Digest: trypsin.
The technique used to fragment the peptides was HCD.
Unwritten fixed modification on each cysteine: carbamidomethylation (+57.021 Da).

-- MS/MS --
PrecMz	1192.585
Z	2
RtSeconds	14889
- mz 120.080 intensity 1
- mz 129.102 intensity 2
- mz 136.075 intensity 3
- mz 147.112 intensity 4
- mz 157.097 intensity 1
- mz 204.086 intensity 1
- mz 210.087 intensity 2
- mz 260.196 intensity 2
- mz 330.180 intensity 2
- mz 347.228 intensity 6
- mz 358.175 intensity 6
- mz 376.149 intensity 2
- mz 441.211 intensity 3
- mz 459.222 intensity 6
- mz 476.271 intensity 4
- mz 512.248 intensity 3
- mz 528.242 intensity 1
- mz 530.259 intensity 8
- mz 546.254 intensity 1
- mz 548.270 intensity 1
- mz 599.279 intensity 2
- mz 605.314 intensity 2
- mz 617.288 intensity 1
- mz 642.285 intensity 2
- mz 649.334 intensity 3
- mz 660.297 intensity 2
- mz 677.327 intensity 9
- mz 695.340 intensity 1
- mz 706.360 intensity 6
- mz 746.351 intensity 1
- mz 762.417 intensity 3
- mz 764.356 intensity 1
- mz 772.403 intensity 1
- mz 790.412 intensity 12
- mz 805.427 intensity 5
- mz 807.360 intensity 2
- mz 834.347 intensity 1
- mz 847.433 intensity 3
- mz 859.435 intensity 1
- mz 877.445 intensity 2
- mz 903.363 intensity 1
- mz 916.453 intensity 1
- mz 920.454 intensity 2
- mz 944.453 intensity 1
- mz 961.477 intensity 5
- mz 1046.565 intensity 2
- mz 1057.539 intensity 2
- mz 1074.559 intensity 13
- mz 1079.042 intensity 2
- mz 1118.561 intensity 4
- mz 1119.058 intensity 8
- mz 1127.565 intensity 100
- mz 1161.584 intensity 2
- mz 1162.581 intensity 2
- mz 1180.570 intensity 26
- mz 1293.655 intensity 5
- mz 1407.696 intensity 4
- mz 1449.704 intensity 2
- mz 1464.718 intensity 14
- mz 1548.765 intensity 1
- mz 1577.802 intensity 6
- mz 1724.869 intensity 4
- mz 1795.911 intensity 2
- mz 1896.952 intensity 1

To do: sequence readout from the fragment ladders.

Precursor at m/z 1192.585 and 2+, hence neutral mass 2383.155 Da.

Series: y; read from: C-terminus; start: water plus a proton (19.018):
y1 147.112: +128.094 = K
y2 260.196: +113.084 = L/I
y3 347.228: +87.032 = S
y4 476.271: +129.043 = E
y5 605.314: +129.043 = E
y6 706.360: +101.046 = T
y7 805.427: +99.067 = V
y 1180.570: +375.143 = a stretch of undetermined residues
y 1293.655: +113.085 = L/I
y 1407.696: +114.041 = N
y 1577.802: +170.106 = perhaps A + V, or G + L/I (order unknown)
y 1724.869: +147.067 = F
y 1795.911: +71.042 = A
y 1896.952: +101.041 = T
Between the last y ion and the whole peptide (MH+): 487.21 = a stretch of undetermined residues

In the b series, reading runs from the N-terminus and begins at a proton (1.007):
b 660.297: +659.290 = a stretch of undetermined residues
b 807.360: +147.063 = F
b 920.454: +113.094 = L/I
b 1464.718: +544.264 = a stretch of undetermined residues

Given the precursor mass, the b ion at 920.454 and the y ion at 1407.696 break bonds that are 57.02 apart: G
Given the precursor mass, the b ion at 1464.718 and the y ion at 1180.570 break bonds that are 260.12 apart: perhaps L/I + M(+15.99), or P + Y (order unknown)
Given the precursor mass, the b ion at 1464.718 and the y ion at 805.427 break bonds that are 115.02 apart: D

What the steps support is {487.21}TAFLGNL{260.12}DVTEESLK; they leave the rest open. L = Leu or Ile.

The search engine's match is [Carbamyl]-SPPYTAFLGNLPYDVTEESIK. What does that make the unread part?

487.21 = [Carbamyl]-SPPY (calculated 487.207)
260.12 = PY (calculated 260.116)
Whole peptide: calculated 2383.158 Da, measured 2383.155.

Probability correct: 0.99
Interpreted peaks: 120.08 [imm(F)]; 129.10 [y1-H2O]; 136.08 [imm(Y)]; 147.11 [y1]; 210.09 [b2-H2O]; 260.20 [y2]; 347.23 [y3]; 358.18 [int(PPY)]; 376.15 [int(PYD)]; 459.22 [int(PPYT)]; 476.27 [y4]; 530.26 [int(PPYTA)]; 605.31 [y5]; 642.29 [b6-H2O]; 660.30 [b6]; 677.33 [int(PPYTAF)]; 706.36 [y6]; 805.43 [y7]; 807.36 [b7]; 920.45 [b8]; 1079.04 [y19++]; 1118.56 [y20-H2O++]; 1119.06 [y20-NH3++]; 1127.57 [y20++]; 1180.57 [y10]; 1293.66 [y11]; 1407.70 [y12]; 1464.72 [b13]; 1577.80 [y14]; 1724.87 [y15]; 1795.91 [y16]; 1896.95 [y17]